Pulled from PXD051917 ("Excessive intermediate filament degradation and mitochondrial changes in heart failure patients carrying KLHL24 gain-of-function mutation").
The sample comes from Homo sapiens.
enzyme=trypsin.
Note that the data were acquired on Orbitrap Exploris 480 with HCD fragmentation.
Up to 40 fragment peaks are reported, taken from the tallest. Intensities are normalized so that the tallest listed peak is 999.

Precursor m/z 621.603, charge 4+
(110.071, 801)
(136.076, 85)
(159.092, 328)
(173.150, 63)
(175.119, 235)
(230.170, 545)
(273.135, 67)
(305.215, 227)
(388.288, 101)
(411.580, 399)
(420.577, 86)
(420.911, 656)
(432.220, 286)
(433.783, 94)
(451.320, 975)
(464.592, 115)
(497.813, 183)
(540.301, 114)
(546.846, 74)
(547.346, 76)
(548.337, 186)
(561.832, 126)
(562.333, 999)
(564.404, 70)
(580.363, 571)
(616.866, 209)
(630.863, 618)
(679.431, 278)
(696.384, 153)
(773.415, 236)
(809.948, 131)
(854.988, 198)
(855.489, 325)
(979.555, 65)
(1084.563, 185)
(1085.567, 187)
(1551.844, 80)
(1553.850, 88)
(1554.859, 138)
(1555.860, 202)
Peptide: (+304.21)-K(+304.21)EQEHMINWVEK(+304.21), firm, 99%
Explained intensity: 60%; Bond coverage: 10 of 11; Organism: Homo sapiens
Peak assignments: b4^2 = 562.333; y1 = 451.320; imm H = 110.071; b5^3 = 420.911; b5^2 = 630.863; y2 = 580.363; imm W = 159.092; y3 = 679.431; cleaved tag = 305.215; b3^2 = 497.813; b6^2 = 696.384; b8^2 = 809.948; b6^3 = 464.592; b8^3 = 540.301; b2^2 = 433.783; y5 = 979.555